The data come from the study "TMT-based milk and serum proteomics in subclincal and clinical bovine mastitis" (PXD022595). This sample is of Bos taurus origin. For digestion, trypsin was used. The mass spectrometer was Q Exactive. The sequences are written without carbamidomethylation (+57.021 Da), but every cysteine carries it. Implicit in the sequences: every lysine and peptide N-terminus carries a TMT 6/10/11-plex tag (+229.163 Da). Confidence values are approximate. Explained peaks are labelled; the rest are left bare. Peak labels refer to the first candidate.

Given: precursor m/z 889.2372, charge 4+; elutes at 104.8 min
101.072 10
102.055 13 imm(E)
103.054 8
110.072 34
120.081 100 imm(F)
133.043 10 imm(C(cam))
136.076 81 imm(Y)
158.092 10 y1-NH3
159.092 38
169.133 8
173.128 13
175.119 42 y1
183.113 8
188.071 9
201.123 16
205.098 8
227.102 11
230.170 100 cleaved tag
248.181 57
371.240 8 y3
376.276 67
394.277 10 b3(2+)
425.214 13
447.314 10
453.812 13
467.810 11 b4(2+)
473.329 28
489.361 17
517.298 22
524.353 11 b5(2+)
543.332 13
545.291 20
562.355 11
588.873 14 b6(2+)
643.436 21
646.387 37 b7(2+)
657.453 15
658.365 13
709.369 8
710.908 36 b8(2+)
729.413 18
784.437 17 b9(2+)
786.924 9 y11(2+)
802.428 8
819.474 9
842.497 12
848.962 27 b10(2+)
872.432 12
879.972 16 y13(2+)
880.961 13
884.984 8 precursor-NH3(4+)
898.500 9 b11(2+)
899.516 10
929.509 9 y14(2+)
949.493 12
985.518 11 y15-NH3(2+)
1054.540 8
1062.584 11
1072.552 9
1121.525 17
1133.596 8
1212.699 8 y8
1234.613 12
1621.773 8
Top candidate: KISFLEDEFEVSVCSLYTYGKPVR
Probability correct: 99%
Competing matches: -
Modified residues: only the fixed ones | Elemental formula: C155[13C]12H260N33[15N]3O46S | Mass error: +1.4 ppm | Cleavages seen: 13 of 23 | Protein's organism: Bos taurus | Stretches of unproven order: K1-S3, S12-V13, C14-L16, Y17-K21, P22-V23